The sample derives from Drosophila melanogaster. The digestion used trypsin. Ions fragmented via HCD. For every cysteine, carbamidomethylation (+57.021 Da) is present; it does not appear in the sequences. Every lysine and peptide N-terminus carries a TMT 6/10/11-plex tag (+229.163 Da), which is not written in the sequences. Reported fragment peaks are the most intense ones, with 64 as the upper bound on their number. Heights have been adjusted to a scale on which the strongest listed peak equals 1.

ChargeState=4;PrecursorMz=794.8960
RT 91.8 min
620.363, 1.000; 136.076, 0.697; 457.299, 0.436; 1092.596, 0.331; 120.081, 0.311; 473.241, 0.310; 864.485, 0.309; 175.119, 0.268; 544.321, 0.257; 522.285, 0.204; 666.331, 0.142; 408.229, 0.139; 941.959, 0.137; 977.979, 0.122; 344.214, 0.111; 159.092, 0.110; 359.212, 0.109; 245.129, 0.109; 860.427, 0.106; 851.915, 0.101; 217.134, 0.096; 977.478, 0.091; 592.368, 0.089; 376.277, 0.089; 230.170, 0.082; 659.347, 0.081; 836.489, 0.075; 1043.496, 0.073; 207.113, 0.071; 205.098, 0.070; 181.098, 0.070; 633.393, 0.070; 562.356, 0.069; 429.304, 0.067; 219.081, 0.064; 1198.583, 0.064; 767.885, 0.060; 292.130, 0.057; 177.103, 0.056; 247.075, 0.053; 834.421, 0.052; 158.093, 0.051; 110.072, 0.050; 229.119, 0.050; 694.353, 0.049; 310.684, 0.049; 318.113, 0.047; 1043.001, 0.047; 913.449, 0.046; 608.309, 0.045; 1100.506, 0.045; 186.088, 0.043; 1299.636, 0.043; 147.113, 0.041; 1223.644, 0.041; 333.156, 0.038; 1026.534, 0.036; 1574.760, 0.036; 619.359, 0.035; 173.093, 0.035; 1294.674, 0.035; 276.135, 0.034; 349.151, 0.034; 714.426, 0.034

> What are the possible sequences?
NLYPFIDMAYQGFATGDIDRDAQAVR
Confidence: firm, 99%

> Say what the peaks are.
Imm-F at 120.081, Imm-Y at 136.076, y1-NH3 at 158.093, int(AT) at 173.093, y1 at 175.119, int(GF-CO) at 177.103, int(QG) at 186.088, int(GF) at 205.098, int(PF-CO) at 217.134, int(DM-CO) at 219.081, int(ID) at 229.119, cleaved tag at 230.170, int(PF) at 245.129, int(DM) at 247.075, int(GFA) at 276.135, int(YQ) at 292.130, int(DMA) at 318.113, int(QGF) at 333.156, b1 at 344.214, int(YQG) at 349.151, y7 2+ at 408.229, a2 at 429.304, b2 at 457.299, int(PFID) at 473.241, y9 2+ at 522.285, y5 at 544.321, a3 at 592.368, y11 2+ at 608.309, b3 at 620.363, y6 at 659.347, y13 2+ at 694.353, y14 2+ at 767.885, a5 at 836.489, y16-NH3 2+ at 851.915, y16 2+ at 860.427, b5 at 864.485, y8-NH3 at 913.449, y17 2+ at 941.959, y18 2+ at 977.478, y18 2+ M+1 at 977.979, y9-NH3 at 1026.534, y19 2+ at 1043.001, y19 2+ M+1 at 1043.496, b7 at 1092.596, y20 2+ at 1100.506, y11-NH3 at 1198.583, b8 at 1223.644, b9 at 1294.674, y12-NH3 at 1299.636, y15-NH3 at 1574.760

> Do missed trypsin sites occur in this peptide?
Missed sites: 1, after R20.

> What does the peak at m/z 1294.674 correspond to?
It is b9 at m/z 1294.674: the first 9 residues (NLYPFIDMA), charge 1+.